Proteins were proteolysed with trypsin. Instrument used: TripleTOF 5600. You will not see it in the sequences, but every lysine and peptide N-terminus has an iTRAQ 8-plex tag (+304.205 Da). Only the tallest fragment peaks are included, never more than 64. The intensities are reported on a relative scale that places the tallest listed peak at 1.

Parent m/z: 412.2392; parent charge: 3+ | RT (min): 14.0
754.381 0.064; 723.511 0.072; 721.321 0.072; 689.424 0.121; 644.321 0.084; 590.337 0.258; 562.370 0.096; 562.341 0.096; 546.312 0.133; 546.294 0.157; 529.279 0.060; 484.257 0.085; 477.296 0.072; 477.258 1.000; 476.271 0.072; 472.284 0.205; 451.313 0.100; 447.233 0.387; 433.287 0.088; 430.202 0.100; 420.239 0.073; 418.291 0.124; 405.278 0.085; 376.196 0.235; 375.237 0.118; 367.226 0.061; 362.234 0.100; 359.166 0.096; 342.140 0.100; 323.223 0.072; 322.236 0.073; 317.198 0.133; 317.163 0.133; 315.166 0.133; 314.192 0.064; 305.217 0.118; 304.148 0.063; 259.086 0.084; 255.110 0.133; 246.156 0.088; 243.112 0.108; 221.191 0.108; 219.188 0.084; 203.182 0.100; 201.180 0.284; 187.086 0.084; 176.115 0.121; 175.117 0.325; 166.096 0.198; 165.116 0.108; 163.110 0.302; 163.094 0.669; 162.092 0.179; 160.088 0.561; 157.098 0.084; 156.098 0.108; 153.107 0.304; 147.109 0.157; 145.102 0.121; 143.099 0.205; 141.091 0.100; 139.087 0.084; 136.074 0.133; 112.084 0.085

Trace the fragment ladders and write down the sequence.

The precursor ion at m/z 412.2392 carries charge 3+, so its neutral mass is 1233.696 Da.

With water plus a proton (19.018) as the starting point, the y ladder from the C-terminus reads:
y1 175.117: +156.099 = R
y3 376.196: +201.079 = possibly N + S
y4 447.233: +71.037 = A
y5 546.294: +99.061 = V
What remains between the final y ion and the whole peptide (MH+)? 688.41 = residues not identified by this step

b ions read from the N-terminal end; the starting point is a proton (1.007):
b1 362.234: +361.227 = G with the terminal +304.21
b2 477.258: +115.024 = D
b3 590.337: +113.079 = L/I
b4 689.424: +99.087 = V

These singly charged ions give only part of the sequence: GDLVVA[201.079]R. Any L could be I.

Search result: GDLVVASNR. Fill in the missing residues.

Gap 201.079 -> SN (201.075)
Its calculated mass is 1233.698 Da, and the precursor gives 1233.696.

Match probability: 99%
Marked peaks: 175.12 = y1; 359.17 = y3-NH3; 362.23 = b1; 376.20 = y3; 430.20 = y4-NH3; 447.23 = y4; 477.26 = b2; 529.28 = y5-NH3; 546.29 = y5; 562.34 = a3; 590.34 = b3; 689.42 = b4